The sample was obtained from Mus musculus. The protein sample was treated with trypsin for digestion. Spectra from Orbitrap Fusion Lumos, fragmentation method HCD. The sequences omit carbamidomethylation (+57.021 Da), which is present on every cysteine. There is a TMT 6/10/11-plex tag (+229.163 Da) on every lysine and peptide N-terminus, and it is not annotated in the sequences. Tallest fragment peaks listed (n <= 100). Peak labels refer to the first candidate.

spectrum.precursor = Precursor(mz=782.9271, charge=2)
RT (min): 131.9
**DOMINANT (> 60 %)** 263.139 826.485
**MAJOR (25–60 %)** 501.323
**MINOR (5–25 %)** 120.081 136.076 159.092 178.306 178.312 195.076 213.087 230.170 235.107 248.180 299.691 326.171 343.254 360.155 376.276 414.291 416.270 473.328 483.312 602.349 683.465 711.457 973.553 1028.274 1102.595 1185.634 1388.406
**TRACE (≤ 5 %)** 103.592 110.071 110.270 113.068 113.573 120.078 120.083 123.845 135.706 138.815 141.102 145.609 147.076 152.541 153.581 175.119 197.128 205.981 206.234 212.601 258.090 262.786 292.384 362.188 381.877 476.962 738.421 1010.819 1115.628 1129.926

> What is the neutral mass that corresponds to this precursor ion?
Result 1563.840 Da; calc: (m/z − 1.00728) × 2.

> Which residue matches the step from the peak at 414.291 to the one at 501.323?
Observed difference: 87.032. Matching residue: serine (S). Residue mass: 87.032.

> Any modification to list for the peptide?
No modification to report.

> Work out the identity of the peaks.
{"imm. F": 120.081, "VP internal": 197.128, "whole tag": 230.170, "y2+": 263.139, "PLD internal": 326.171, "b1+": 343.254, "b2+": 414.291, "a3+": 473.328, "b3-H2O+": 483.312, "b3+": 501.323, "a5+": 683.465, "b5+": 711.457, "b6+": 826.485, "b7+": 973.553, "b8+": 1102.595, "b9-H2O+": 1185.634}

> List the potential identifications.
LASPLDFETVPF
Confidence: secure

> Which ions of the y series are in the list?
y2.

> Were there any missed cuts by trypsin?
Count: 0.

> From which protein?
Cadherin-related family member 2 (Cdhr2, E9Q7P9), residues 81 to 92.

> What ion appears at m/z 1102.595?
The annotation at m/z 1102.595 is b8+, which stands for the first 8 residues (LASPLDFE), charge 1+.